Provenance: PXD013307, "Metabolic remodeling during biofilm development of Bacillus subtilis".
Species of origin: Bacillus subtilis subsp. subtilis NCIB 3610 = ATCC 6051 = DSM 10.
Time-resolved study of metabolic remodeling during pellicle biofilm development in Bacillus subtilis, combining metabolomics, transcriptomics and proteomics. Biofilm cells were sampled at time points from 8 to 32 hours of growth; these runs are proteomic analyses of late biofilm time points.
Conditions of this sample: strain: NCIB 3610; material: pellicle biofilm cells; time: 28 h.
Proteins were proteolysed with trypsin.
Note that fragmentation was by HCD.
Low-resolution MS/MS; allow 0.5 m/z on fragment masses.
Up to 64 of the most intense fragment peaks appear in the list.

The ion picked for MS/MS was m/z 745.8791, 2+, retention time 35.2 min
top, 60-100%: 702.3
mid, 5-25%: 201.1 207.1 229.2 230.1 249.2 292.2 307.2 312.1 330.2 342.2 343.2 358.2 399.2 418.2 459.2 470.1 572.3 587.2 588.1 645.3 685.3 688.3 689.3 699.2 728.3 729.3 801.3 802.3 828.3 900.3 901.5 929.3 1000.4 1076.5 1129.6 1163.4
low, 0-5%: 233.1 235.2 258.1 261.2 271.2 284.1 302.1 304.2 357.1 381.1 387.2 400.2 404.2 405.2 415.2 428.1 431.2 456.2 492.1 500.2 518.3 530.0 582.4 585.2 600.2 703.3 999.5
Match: AYGAEVVLTPGEER
Chance of being right: 0.99
Runners-up: n/a
Modifications: none
Chemical formula: C65H103N17O23
Mass error: +1.6 ppm
Explained intensity: 13%
Source protein: Probable cysteine synthase (ytkP, O34476)
Measured neutral mass: 1489.744 Da
Ions assigned: 207.1 -> a2; 292.2 -> b3; 304.2 -> y2; 415.2 -> y3-H2O; 492.1 -> b5; 500.2 -> y9++; 587.2 -> y5; 600.2 -> y11++; 688.3 -> y6; 801.3 -> y7; 900.3 -> y8; 999.5 -> y9